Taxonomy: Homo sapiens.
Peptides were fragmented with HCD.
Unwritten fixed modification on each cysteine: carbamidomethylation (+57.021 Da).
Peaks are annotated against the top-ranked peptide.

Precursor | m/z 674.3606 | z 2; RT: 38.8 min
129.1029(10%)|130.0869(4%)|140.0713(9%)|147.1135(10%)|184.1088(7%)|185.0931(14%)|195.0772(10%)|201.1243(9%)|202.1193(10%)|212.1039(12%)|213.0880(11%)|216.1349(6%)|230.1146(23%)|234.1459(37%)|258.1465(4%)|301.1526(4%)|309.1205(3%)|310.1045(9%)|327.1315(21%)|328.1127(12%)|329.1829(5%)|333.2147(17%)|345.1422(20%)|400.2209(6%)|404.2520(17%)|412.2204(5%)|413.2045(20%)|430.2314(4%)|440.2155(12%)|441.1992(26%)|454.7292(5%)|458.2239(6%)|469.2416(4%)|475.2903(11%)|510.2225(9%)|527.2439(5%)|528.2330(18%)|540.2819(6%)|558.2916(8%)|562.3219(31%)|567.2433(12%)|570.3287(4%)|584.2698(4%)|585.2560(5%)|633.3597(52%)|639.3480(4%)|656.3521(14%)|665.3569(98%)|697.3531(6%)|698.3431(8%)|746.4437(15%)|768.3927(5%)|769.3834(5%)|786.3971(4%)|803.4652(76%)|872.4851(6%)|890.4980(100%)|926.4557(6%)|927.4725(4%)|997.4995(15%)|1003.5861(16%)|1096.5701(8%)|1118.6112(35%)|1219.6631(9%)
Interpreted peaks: 147.1135 -> y1 +K | 234.1459 -> y2 +S | 333.2147 -> y3 +V | 404.2520 -> y4 +A | 475.2903 -> y5 +A | 562.3219 -> y6 +S | 633.3597 -> y7 +A | 746.4437 -> y8 +L | 803.4652 -> y9 +G | 890.4980 -> y10 +S | 1003.5861 -> y11 +L | 1118.6112 -> y12 +D | 1219.6631 -> y13 +T | 230.1146 -> b2 +QT | 345.1422 -> b3 +D | 458.2239 -> b4 +L | 786.3971 -> b8 | 129.1029 -> y1-H2O | 130.0869 -> y1-NH3 | 216.1349 -> y2-H2O | 872.4851 -> y10-H2O | 212.1039 -> b2-H2O | 213.0880 -> b2-NH3 | 327.1315 -> b3-H2O | 328.1127 -> b3-NH3 | 440.2155 -> b4-H2O | 441.1992 -> b4-NH3 | 527.2439 -> b5-H2O | 528.2330 -> b5-NH3 | 584.2698 -> b6-H2O | 585.2560 -> b6-NH3 | 697.3531 -> b7-H2O | 698.3431 -> b7-NH3 | 768.3927 -> b8-H2O | 769.3834 -> b8-NH3 | 926.4557 -> b10-H2O | 997.4995 -> b11-H2O | 1096.5701 -> b12-H2O | 202.1193 -> a2 | 430.2314 -> a4 | 665.3569 -> parent-H2O++ | 201.1243 -> int. LS | 258.1465 -> int. LSG | 301.1526 -> int. ASAA | 329.1829 -> int. SGLA
Leading candidate: QTDLSGLASAAVSK
P(correct): 99%
PTMs: none
Calculated mass: 1346.7042 Da
Precursor error: +1.8 ppm
Share of listed intensity explained: 84%
Cleavages seen: 13 of 13
Species: Homo sapiens
Observed mass: 1346.707 Da
Stretches of unproven order: none